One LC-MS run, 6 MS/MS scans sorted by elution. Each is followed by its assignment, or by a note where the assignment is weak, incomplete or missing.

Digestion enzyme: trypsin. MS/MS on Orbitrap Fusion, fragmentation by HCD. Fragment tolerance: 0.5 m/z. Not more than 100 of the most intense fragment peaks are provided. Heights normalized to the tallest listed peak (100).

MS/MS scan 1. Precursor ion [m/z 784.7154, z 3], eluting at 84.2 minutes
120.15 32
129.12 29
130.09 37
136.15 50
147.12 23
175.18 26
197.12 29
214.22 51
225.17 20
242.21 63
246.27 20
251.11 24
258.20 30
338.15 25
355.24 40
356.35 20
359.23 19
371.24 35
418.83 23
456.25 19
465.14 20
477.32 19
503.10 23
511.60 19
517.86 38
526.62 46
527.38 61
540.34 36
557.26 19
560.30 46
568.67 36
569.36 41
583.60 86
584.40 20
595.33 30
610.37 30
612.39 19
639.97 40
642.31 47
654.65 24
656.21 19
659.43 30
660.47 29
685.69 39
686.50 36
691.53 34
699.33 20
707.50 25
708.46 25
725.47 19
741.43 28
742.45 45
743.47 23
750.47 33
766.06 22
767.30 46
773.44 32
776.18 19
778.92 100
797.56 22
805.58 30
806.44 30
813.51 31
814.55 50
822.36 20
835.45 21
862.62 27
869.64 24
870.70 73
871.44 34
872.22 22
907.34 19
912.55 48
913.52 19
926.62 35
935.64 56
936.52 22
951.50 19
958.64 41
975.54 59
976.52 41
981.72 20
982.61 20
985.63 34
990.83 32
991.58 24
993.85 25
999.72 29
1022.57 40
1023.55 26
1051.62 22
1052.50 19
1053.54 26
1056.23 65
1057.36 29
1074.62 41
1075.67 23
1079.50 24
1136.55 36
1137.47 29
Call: QLLQELQESFGGPT(+27.99)GEHNSPR, probability 70%; none of these, probability 30%
Ion assignments: 175.18 [y1]; 359.23 [y3]; 610.37 [y5]; 1022.57 [y9]; 1079.50 [y10]; 540.34 [y10^2]; 1136.55 [y11]; 568.67 [y11^2]; 642.31 [y12^2]; 685.69 [y13^2]; 750.47 [y14^2]; 814.55 [y15^2]; 935.64 [y17^2]; 999.72 [y18^2]; 1056.23 [y19^2]; 242.21 [b2]; 355.24 [b3]; 612.39 [b5]; 725.47 [b6]; 982.61 [b8]; 456.25 [y4-NH3]; 225.17 [b2-NH3]; 595.33 [b5-NH3]; 707.50 [b6-H2O]; 708.46 [b6-NH3]; 835.45 [b7-H2O]; 1051.62 [b9-H2O]; 214.22 [a2]; 120.15 [immonium F]; 1023.55 [y9 13C]; 1137.47 [y11 13C]

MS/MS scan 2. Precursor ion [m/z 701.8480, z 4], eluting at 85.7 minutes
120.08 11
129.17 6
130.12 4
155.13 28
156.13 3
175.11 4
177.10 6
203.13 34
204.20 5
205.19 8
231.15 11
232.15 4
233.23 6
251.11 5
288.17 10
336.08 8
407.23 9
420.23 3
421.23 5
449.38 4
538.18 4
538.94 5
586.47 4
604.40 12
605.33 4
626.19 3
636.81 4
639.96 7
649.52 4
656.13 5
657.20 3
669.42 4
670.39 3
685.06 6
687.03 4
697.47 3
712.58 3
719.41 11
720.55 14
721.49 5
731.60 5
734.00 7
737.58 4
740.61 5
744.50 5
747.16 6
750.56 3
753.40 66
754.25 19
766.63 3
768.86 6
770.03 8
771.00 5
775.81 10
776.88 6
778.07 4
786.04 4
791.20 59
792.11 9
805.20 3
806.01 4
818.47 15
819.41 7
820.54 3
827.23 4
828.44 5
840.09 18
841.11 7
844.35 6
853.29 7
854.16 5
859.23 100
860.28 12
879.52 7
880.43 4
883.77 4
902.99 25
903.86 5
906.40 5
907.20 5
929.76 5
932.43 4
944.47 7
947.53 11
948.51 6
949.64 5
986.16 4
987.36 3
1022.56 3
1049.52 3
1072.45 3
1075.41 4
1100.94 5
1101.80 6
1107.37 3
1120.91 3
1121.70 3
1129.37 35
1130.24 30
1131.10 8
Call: VMGFIGGTS(+27.99)DRPAPISDKEVDAIMNR, probability 55%; VMGFIGGT(+27.99)SDRPAPISDKEVDAIMNR, probability 30%; none of these, probability 15%
Ion assignments for the leading candidate: 175.11 [y1]; 420.23 [y3]; 604.40 [y5]; 719.41 [y6]; 818.47 [y7]; 947.53 [y8]; 744.50 [y13^2]; 828.44 [y15^2]; 1129.37 [y21^2]; 753.40 [y21^3]; 791.20 [y22^3]; 859.23 [y24^3]; 231.15 [b2]; 288.17 [b3]; 203.13 [a2]; 407.23 [a4]; 120.08 [immonium F]; 819.41 [y7 13C]; 948.51 [y8 13C]

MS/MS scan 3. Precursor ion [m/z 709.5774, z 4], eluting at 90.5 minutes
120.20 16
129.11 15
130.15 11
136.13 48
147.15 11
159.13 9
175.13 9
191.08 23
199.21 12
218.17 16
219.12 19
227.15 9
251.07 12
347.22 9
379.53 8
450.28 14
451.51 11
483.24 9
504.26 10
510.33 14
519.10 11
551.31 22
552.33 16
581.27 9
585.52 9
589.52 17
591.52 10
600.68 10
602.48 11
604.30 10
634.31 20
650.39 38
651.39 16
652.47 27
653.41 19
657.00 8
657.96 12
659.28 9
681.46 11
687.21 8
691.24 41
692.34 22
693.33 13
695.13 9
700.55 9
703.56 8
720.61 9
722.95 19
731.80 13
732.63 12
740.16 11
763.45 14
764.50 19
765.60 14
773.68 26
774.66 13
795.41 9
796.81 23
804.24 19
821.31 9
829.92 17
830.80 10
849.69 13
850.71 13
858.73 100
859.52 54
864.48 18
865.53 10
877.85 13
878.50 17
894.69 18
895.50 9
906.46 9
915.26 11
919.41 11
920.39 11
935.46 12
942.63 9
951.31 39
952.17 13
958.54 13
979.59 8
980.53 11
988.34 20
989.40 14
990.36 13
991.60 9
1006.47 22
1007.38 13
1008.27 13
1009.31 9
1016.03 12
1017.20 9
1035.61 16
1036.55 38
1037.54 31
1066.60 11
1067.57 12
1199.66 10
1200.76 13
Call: HCMM[+15.9949]N[+0.9840]GLDSIGLTLQHDDAIAAYEAK as its M+1 isotope, probability 90%
Ion assignments: 147.15 [y1]; 218.17 [y2]; 347.22 [y3]; 510.33 [y4]; 581.27 [y5]; 652.47 [y6]; 951.31 [y9]; 1066.60 [y10]; 722.95 [y13^2]; 773.68 [y14^2]; 829.92 [y15^2]; 858.73 [y16^2]; 915.26 [y17^2]; 958.54 [y18^2]; 1016.03 [y19^2]; 519.10 [b4]; 691.24 [b6]; 804.24 [b7]; 919.41 [b8]; 1006.47 [b9]; 942.63 [b17^2]; 1035.61 [b19^2]; 136.13 [immonium Y]; 692.34 [b6 13C]; 952.17 [y9 13C]; 1007.38 [b9 13C]

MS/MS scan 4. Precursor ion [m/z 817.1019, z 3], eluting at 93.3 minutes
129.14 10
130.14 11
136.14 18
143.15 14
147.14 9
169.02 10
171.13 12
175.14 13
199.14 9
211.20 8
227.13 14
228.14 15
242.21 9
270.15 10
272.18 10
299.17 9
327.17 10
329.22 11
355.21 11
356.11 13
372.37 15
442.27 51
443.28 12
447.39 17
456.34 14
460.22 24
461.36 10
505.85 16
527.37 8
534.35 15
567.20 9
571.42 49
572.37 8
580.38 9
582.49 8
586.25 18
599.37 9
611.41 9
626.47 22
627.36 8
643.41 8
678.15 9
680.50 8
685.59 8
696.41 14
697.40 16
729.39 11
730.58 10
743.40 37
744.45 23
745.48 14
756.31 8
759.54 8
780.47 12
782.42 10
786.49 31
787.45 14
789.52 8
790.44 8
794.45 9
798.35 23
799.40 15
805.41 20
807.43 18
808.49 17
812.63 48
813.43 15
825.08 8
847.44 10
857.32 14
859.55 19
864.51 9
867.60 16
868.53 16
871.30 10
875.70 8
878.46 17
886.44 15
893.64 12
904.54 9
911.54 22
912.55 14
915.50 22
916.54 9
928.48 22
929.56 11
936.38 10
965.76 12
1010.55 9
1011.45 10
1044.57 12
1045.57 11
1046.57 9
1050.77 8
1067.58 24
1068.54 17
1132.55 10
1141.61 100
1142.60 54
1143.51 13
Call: (+27.99)-EQSKPVTIVGLQPEEGSSIPGIR, probability 50%; EQS(+27.99)KPVTIVGLQPEEGSSIPGIR, probability 35%
Ion assignments for the leading candidate: 175.14 [y1]; 442.27 [y4]; 729.39 [y7]; 786.49 [y8]; 915.50 [y9]; 1044.57 [y10]; 1141.61 [y11]; 571.42 [y11^2]; 697.40 [b6]; 798.35 [b7]; 911.54 [b8]; 456.34 [b8^2]; 1010.55 [b9]; 505.85 [b9^2]; 1067.58 [b10]; 534.35 [b10^2]; 904.54 [b17^2]; 356.11 [b3-NH3]; 443.28 [y4 13C]; 787.45 [y8 13C]; 799.40 [b7 13C]; 912.55 [b8 13C]; 916.54 [y9 13C]; 1068.54 [b10 13C]; 1142.60 [y11 13C]

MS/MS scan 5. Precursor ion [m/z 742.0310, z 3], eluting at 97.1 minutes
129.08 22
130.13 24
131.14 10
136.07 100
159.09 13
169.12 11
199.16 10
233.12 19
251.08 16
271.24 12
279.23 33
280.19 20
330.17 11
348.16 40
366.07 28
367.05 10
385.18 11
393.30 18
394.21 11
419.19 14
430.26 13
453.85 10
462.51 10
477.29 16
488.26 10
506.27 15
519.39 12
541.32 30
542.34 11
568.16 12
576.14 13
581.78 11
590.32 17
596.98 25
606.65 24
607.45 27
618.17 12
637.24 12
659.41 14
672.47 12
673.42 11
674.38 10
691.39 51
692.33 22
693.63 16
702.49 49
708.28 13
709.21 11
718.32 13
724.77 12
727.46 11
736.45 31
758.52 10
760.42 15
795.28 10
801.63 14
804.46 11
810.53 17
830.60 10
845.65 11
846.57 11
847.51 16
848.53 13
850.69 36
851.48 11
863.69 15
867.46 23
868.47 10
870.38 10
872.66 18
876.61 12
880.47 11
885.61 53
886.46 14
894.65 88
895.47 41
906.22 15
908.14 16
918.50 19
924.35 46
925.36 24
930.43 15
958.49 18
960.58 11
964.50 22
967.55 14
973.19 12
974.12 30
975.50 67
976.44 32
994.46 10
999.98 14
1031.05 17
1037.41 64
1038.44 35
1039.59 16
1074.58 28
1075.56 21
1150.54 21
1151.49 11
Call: (+27.99)-HNNQGESELIVGNLTLNMGR, probability 55%; none of these, probability 45%
Ion assignments: 477.29 [y4]; 590.32 [y5]; 691.39 [y6]; 804.46 [y7]; 918.50 [y8]; 975.50 [y9]; 1074.58 [y10]; 973.19 [y18^2]; 708.28 [b6]; 795.28 [b7]; 924.35 [b8]; 1037.41 [b9]; 519.39 [b9^2]; 1150.54 [b10]; 958.49 [y9-NH3]; 692.33 [y6 13C]; 925.36 [b8 13C]; 976.44 [y9 13C]; 1038.44 [b9 13C]; 1075.56 [y10 13C]; 1151.49 [b10 13C]

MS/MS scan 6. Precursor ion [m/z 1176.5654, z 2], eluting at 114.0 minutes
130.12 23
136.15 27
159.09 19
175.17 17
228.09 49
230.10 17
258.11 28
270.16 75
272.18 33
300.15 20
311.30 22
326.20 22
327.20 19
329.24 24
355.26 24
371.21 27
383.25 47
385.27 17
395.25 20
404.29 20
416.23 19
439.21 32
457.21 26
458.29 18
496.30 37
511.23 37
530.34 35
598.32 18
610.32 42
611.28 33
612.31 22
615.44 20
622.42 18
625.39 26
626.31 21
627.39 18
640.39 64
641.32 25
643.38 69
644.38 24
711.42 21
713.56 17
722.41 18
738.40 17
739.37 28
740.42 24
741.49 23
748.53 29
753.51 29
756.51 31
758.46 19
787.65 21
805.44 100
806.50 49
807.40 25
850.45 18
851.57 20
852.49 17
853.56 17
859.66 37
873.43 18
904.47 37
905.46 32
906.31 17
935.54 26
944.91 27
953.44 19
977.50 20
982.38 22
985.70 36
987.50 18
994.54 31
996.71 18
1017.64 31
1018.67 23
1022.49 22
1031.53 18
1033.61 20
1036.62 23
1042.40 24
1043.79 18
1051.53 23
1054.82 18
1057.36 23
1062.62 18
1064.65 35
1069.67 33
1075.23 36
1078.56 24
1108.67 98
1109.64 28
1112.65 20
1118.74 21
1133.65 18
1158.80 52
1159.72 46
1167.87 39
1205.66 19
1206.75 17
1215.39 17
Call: (+27.99)-QLLQELQESFGGPTGEHNSPR, probability 90%
Calculated monoisotopic mass: 2351.1142 Da; Residues whose order the peaks leave open: Q1-L2, Q7-F10, P13-G15, H17-S19
Ion assignments: 175.17 [y1]; 272.18 [y2]; 610.32 [y5]; 739.37 [y6]; 994.54 [y9]; 1051.53 [y10]; 1108.67 [y11]; 985.70 [y18^2]; 270.16 [b2]; 383.25 [b3]; 511.23 [b4]; 640.39 [b5]; 753.51 [b6]; 977.50 [y9-NH3]; 622.42 [b5-H2O]; 355.26 [a3]; 853.56 [a7]; 1167.87 [p-H2O^2]; 641.32 [b5 13C]; 1109.64 [y11 13C]